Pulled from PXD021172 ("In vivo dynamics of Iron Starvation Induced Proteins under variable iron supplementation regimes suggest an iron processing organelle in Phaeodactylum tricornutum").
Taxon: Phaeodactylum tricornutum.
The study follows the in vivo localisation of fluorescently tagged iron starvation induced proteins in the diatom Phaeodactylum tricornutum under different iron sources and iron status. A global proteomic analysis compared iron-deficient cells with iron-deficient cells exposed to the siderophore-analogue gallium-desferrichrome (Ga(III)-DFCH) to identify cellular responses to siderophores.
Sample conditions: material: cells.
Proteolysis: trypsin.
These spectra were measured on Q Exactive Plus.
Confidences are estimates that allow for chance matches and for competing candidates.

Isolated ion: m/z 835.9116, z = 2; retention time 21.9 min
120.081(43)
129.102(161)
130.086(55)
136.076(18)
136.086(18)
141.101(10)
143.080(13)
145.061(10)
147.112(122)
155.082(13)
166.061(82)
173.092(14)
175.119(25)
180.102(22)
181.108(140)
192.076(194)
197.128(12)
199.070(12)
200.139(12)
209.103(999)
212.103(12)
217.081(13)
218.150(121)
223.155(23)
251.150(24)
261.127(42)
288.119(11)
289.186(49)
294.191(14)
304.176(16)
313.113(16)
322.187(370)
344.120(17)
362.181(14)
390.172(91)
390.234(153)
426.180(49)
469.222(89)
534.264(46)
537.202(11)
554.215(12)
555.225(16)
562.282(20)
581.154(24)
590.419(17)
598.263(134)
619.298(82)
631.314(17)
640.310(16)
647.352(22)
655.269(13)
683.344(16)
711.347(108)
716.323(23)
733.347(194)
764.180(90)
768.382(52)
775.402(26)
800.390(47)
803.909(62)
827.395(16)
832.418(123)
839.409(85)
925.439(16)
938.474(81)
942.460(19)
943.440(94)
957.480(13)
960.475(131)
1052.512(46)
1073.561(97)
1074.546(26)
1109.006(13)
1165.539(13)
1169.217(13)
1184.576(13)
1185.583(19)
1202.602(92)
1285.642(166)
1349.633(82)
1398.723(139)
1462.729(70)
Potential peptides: {"AHIM(ox)EIQVNGGDTAAK": 0.99}
Modified residues: oxidation on M4
Formula: C69H115N21O25S
Calculated monoisotopic mass: 1669.8094 Da
Precursor mass error: -0.4 ppm
Intensity explained: 83%
Backbone bonds with an ion: 14 of 15
Protein: 60S ribosomal protein L3 (PHATR_13361, B5Y405)
Taxon: Phaeodactylum tricornutum
Precursor neutral mass: 1669.809 Da
Order not fixed by the main ion series: G11-D12
Peaks accounted for: 209.103 is b2, 322.187 is b3, 733.347 is y8, 1285.642 is y13-CH4SO, 129.102 is y1-H2O, 390.234 is y4, 181.108 is a2, 1398.723 is y14-CH4SO, 598.263 is b5, 960.475 is y10, 832.418 is y9, 147.112 is y1, 218.150 is y2, 711.347 is b6, 1073.561 is y11, 943.440 is y10-NH3, 1202.602 is y12, 390.172 is int. IM(ox)E, 469.222 is b4, 839.409 is b7, 1349.633 is y13, 619.298 is y7, 938.474 is b8, 1462.729 is y14, 803.909 is parent-CH4SO(2+), 130.086 is y1-NH3, 289.186 is y3, 800.390 is y15(2+), 534.264 is b5-CH4SO, 1052.512 is b9, 261.127 is int. IM(ox), 251.150 is int. HI, 223.155 is int. HI-CO, 716.323 is y8-NH3, 647.352 is b6-CH4SO, 562.282 is y6, 942.460 is y10-H2O, 344.120 is int. NGGD, 304.176 is b3-H2O, 827.395 is parent-NH3(2+), 294.191 is a3, 173.092 is int. TA, 143.080 is int. AA, 217.081 is int. DT, 155.082 is int. TA-H2O, 200.139 is y2-H2O, 199.070 is int. DT-H2O, 288.119 is int. DTA